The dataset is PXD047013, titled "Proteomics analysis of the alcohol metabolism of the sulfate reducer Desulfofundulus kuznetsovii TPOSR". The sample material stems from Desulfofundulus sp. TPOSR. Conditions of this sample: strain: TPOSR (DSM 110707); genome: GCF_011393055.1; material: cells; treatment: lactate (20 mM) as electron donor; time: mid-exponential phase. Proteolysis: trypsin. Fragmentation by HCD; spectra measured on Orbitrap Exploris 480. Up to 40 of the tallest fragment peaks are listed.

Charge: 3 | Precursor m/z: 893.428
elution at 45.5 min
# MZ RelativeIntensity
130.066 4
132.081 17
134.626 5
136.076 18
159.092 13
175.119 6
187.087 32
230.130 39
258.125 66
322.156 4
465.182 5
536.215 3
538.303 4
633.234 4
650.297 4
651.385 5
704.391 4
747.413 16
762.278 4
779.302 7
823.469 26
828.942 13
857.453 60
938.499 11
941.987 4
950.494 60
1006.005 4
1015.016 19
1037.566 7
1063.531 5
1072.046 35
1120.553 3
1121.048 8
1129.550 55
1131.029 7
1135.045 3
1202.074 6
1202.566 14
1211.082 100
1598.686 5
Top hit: AWYDNEWGYSNRVVDTALYLSR
Confidence: 99%
Modifications: none; Molecular formula: C122H172N32O37; Calculated monoisotopic mass: 2677.2561 Da; Bond coverage: 14 of 21; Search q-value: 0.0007; Protein: Glyceraldehyde-3-phosphate dehydrogenase (SAMN02745219_00963, A0A1M6DLS5); Protein positions: 311-332; Order not shown by the fragments: A1-W2, S10-V13, T16-A17, Y19-S21
Annotated peaks: 136.076 = imm. Y; 159.092 = imm. W; 175.119 = y1; 230.130 = a2; 258.125 = b2; 465.182 = internal WYD; 536.215 = b4; 538.303 = y4; 633.234 = b5-NH3; 651.385 = y5; 747.413 = y13^2; 762.278 = b6-NH3; 779.302 = b6; 823.469 = y7; 828.942 = y14^2; 857.453 = y15^2; 938.499 = y8; 941.987 = y16-NH3^2; 950.494 = y16^2; 1006.005 = y17-H2O^2; 1015.016 = y17^2; 1037.566 = y9; 1063.531 = y18-NH3^2; 1072.046 = y18^2; 1120.553 = y19-H2O^2; 1121.048 = y19-H2O^2 iso1; 1129.550 = y19^2; 1202.074 = y20-H2O^2; 1202.566 = y20-NH3^2; 1211.082 = y20^2